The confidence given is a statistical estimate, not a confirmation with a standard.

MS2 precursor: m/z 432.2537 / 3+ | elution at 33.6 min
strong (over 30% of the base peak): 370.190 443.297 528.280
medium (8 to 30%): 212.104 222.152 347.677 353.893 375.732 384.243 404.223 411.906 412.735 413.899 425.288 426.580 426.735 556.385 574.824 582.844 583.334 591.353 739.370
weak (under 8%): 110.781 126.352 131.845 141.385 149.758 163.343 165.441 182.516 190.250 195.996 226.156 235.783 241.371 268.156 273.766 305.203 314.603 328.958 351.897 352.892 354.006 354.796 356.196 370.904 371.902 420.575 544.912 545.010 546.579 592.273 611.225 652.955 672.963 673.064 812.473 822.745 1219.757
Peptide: (ac)-AAKSQPNIPKAK
Confidence: 0.90
Modifications: acetylation on the N-terminus | Elemental formula: C57H99N17O17 | Theoretical neutral mass: 1293.7405 Da | Mass error: -0.9 ppm | Bonds covered: 5 of 11 | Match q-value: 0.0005 | Observed mass: 1293.739 Da | Order not fixed by the main ion series: A2-Q5, P6-N7, P9-A11
Labelled peaks: 443.297 [y(4)], 528.280 [b(5)], 370.190 [b(7)^2], 384.243 [y(7)^2], 591.353 [y(11)^2], 739.370 [b(7)], 426.580 [prec-NH3^3], 212.104 [internal PN], 426.735 [b(8)^2], 582.844 [y(11)-NH3^2], 574.824 [b(11)^2], 375.732 [y(7)-NH3^2], 425.288 [y(4)-H2O], 556.385 [y(5)], 222.152 [y(4)^2], 226.156 [internal PK]

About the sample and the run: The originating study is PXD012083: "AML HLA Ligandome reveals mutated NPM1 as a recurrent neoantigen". This one is from Homo sapiens. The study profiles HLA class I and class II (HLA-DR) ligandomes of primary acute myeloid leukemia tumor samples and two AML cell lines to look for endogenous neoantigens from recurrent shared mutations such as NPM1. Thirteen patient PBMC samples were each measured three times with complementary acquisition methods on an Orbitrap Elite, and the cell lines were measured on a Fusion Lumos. Sample details: material: peripheral blood mononuclear cells; clinical group: acute myeloid leukemia; extract: HLA-bound peptides (immunoprecipitation). The samples were not digested with a protease. Fragmentation = CID.